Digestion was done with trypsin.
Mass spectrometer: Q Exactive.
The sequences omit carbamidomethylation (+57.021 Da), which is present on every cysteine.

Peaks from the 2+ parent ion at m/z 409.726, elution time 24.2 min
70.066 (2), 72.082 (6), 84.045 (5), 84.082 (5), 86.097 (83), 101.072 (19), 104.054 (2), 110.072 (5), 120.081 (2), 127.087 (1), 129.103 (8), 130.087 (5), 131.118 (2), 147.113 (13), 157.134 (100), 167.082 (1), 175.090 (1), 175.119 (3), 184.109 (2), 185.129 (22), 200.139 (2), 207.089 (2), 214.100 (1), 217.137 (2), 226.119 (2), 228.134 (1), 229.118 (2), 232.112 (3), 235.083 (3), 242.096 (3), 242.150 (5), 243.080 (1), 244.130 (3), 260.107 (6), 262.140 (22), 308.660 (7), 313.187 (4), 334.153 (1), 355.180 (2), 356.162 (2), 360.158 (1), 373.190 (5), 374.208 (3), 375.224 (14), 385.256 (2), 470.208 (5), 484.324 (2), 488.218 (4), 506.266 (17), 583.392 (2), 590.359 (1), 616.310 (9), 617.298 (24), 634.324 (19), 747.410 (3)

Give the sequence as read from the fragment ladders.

Precursor m/z = 409.726, charge = 2+, neutral mass = 817.437 Da.

The y series is read from the C-terminus and starts from water plus a proton (19.018):
y1 147.113: +128.095 = K
y2 262.140: +115.027 = D
y3 375.224: +113.084 = L/I
y4 506.266: +131.042 = M
y5 634.324: +128.058 = Q
y6 747.410: +113.086 = L/I
Last y ion to MH+: 71.03 = A

b series, read from the N-terminus, starting from a proton (1.007):
b2 185.129: +184.122 = perhaps A + L/I (order unknown)
b3 313.187: +128.058 = Q

The peptide ALQMLDK is the match, with a theoretical mass of 817.437 Da. The ladders do not distinguish L from I.

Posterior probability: 99%
Annotation:
| m/z | ion |
|---|---|
| 157.134 | a2 |
| 86.097 | Imm-L/I |
| 617.298 | y5-NH3 |
| 262.140 | y2 |
| 185.129 | b2 |
| 101.072 | Imm-Q |
| 634.324 | y5 |
| 506.266 | y4 |
| 375.224 | y3 |
| 147.113 | y1 |
| 616.310 | y5-H2O |
| 129.103 | y1-H2O |
| 308.660 | y5-H2O++ |
| 260.107 | internal-QM |
| 373.190 | internal-LQM |
| 84.045 | Imm-Q-NH3 |
| 84.082 | Imm-K-NH3 |
| 130.087 | y1-NH3 |
| 242.150 | internal-LQ |
| 313.187 | b3 |
| 488.218 | internal-QMLD |
| 374.208 | y6++ |
| 747.410 | y6 |
| 244.130 | y2-H2O |
| 232.112 | internal-QM-CO |
| 229.118 | internal-LD |
| 104.054 | Imm-M |
| 360.158 | internal-MLD |